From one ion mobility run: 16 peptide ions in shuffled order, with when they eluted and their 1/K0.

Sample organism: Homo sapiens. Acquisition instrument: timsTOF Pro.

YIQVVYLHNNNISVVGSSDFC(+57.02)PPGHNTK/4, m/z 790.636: 65.5 min, 1/K0 1.045
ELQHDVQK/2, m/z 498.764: 3.2 min, 1/K0 0.827
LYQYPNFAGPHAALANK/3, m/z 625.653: 51.9 min, 1/K0 0.842
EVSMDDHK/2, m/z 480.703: 0.6 min, 1/K0 0.805
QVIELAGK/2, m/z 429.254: 33.6 min, 1/K0 0.786
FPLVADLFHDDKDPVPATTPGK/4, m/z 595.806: 76.0 min, 1/K0 0.895
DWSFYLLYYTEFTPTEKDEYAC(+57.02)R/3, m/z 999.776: 102.0 min, 1/K0 1.037
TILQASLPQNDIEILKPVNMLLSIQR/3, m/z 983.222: 103.5 min, 1/K0 1.065
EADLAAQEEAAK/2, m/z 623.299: 27.0 min, 1/K0 0.913
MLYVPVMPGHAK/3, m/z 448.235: 52.1 min, 1/K0 0.797
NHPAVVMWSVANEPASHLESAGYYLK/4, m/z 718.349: 71.7 min, 1/K0 0.989
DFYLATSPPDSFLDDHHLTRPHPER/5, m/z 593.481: 61.9 min, 1/K0 0.884
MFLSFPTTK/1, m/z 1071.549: 65.4 min, 1/K0 1.294
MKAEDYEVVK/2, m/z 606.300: 30.6 min, 1/K0 0.897
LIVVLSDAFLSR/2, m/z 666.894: 85.7 min, 1/K0 0.984
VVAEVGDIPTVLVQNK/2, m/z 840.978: 70.7 min, 1/K0 1.080